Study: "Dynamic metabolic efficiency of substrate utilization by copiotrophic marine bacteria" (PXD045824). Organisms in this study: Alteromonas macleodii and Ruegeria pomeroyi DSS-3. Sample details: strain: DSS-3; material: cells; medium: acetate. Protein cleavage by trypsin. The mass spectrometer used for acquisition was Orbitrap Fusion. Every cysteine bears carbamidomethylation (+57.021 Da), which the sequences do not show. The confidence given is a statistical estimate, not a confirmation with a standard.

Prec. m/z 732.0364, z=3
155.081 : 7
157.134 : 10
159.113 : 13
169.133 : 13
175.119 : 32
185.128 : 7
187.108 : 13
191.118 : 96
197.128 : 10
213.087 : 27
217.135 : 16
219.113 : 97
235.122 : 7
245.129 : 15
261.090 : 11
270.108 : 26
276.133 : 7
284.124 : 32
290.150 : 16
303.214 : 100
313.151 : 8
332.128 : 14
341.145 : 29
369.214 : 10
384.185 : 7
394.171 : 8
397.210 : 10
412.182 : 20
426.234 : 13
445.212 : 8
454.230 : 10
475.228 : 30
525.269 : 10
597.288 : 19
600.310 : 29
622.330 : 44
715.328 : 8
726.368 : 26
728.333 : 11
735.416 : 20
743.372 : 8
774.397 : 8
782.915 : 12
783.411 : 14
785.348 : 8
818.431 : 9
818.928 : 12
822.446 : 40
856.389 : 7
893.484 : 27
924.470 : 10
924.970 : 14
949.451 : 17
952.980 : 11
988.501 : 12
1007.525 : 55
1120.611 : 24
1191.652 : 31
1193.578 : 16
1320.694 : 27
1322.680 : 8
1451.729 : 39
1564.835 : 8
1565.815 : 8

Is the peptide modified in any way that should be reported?
No, none.

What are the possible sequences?
FAAGPDAIMEAINASIGFDKR, near certain

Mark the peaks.
155.081 (internal GP), 157.134 (internal AI-CO), 175.119 (y1), 185.128 (internal AI), 191.118 (a2), 213.087 (internal PD), 219.113 (b2), 261.090 (internal ME), 270.108 (internal GPD), 284.124 (internal PDA), 290.150 (b3), 303.214 (y2), 332.128 (internal MEA), 341.145 (internal AGPD), 397.210 (internal PDAI), 445.212 (internal AIME), 622.330 (y5), 726.368 (y13^2), 735.416 (y6), 743.372 (b8), 774.397 (y14-NH3^2), 782.915 (y14^2), 783.411 (y14^2+i), 818.431 (y15^2), 818.928 (y15^2+i), 822.446 (y7), 893.484 (y8), 924.470 (y17^2), 924.970 (y17^2+i), 952.980 (y18^2), 988.501 (y19^2), 1007.525 (y9), 1120.611 (y10), 1191.652 (y11), 1320.694 (y12), 1451.729 (y13)

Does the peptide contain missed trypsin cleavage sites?
Yes; the enzyme missed 1, after K20.

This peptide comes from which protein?
Argininosuccinate lyase (argH, Q5LXC0, Ruegeria pomeroyi), residues 14 to 34.

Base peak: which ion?
The m/z 303.214 peak is y2, meaning the last 2 residues (KR), charge 1+.